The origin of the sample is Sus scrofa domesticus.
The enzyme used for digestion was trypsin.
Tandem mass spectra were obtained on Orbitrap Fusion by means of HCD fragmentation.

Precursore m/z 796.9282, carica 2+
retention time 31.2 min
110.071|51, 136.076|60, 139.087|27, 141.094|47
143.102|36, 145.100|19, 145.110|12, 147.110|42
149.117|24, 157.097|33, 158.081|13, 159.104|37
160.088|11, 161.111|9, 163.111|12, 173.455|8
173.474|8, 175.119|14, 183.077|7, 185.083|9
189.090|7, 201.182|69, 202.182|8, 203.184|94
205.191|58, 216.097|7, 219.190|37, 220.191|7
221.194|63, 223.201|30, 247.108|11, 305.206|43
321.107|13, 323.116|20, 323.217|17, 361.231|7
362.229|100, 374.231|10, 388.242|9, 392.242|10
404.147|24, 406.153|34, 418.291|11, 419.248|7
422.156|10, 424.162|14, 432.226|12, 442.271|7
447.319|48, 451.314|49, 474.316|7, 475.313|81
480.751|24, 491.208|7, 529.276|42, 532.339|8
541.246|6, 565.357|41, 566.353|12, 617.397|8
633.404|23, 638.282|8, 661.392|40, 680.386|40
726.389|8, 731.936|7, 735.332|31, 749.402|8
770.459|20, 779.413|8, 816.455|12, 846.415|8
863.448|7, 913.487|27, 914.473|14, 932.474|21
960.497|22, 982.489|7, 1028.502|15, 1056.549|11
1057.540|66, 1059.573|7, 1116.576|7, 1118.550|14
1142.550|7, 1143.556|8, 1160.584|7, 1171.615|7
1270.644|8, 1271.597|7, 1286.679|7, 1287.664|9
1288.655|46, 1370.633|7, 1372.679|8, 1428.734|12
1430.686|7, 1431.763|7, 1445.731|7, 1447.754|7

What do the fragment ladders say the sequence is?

Precursor neutral mass is 1591.842 Da (m/z 796.9282, charge state 2+).

y ladder (C-terminus first), start = water + proton (19.018):
y1 451.314: +432.296 = K(+304.21)
y2 565.357: +114.043 = N
y3 680.386: +115.029 = D
y5 932.474: +252.088 = tentatively D + H, order unknown
y6 1118.550: +186.076 = W
Remaining mass between the last y ion and MH+: 474.30 = tentatively A + V, or G + L/I, after taking off the terminal +304.21, order unknown

b series | from N-terminus | start H+ (1.007):
b1 362.229: +361.222 = G with the terminal +304.21
b2 475.313: +113.084 = L/I
b3 661.392: +186.079 = W
b5 913.487: +252.095 = tentatively D + H, order unknown
b6 1028.502: +115.015 = D
b7 1142.550: +114.048 = N
Remainder from the last b ion to MH+ minus water: 432.29 = K(+304.21)

Reading, N- to C-terminus: (itraq8)-GLW{252.095}DNK(itraq8) (unresolved stretches are given as masses). Any L could be I.

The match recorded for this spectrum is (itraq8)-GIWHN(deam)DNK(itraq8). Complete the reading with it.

Gap 252.095 -> HN(deam) (252.086)
Whole peptide: calculated 1591.857 Da, measured 1591.842.

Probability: 99%
Fragment ions:
b1: 362.229
b2: 475.313
Imm-H: 110.071
y1: 451.314
a2: 447.319
y2: 565.357
y3: 680.386
b3: 661.392
b5: 913.487
a3: 633.404
y5: 932.474
b6: 1028.502
y6: 1118.550
y5-H2O: 914.473
b7 iso1: 1143.556
b7: 1142.550